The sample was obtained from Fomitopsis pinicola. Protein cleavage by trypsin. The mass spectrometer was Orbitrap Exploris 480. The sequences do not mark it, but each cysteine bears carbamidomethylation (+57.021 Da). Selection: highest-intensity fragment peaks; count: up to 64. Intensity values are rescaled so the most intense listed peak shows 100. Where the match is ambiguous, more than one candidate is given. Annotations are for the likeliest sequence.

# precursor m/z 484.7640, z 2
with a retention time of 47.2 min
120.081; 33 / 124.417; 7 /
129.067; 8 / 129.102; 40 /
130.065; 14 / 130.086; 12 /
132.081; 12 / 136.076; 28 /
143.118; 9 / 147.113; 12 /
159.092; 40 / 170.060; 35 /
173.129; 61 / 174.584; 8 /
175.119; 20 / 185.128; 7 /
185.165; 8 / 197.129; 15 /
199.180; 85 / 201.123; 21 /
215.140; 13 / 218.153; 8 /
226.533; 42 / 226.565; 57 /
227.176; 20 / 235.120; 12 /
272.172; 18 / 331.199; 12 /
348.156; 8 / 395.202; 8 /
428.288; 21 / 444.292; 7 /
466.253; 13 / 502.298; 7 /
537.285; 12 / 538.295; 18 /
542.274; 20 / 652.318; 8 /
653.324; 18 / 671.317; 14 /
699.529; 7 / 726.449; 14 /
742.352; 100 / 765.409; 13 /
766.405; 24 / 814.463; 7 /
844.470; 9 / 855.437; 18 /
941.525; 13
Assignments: y(1) (175.119) | y(3) (395.202) | y(4) (542.274) | y(5) (671.317) | y(6) (742.352) | y(7) (855.437) | b(2) (227.176) | a(2) (199.180) | internal AEF (348.156) | immonium F (120.081) | immonium Y (136.076)
Best candidate: IIAEFYGR
Certainty: very strong
Modifications: none
Monoisotopic mass: 967.5127 Da
Explained intensity: 35%
Precursor neutral mass: 967.513 Da
Order not shown by the fragments: Y6-G7